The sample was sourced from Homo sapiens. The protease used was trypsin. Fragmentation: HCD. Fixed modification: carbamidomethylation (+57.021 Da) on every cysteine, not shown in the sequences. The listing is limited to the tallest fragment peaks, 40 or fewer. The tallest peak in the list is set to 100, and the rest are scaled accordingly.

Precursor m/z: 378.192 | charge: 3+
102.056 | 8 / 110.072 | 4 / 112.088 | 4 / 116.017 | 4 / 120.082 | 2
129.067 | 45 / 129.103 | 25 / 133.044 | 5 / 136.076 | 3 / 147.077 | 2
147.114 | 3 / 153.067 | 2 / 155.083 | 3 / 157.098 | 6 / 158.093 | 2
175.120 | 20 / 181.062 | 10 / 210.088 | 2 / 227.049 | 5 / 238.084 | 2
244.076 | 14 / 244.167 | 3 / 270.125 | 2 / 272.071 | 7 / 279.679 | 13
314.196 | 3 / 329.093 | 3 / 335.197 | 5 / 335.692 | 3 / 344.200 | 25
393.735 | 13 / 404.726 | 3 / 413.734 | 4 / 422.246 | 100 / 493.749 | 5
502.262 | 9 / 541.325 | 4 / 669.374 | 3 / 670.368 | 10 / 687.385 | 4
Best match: ECGVENIRR - secure
Modified residues: only the fixed ones | Calculated mass: 1131.5455 Da | Species: Homo sapiens | Observed mass: 1131.554 Da
Fragment annotation: y1 = 175.120; y4++ = 279.679; y5++ = 344.200; y6++ = 393.735; y7++ = 422.246; y8++ = 502.262; y1-NH3 = 158.093; y2-NH3 = 314.196; y4-NH3 = 541.325; y5-NH3 = 670.368; y5-H2O++ = 335.197; y7-NH3++ = 413.734; y8-NH3++ = 493.749; b2-H2O = 272.071; b3-H2O = 329.093; a1 = 102.056; int(GV-CO) = 129.103; int(GV) = 157.098; R-NH3 immonium = 112.088; C(cam) immonium = 133.044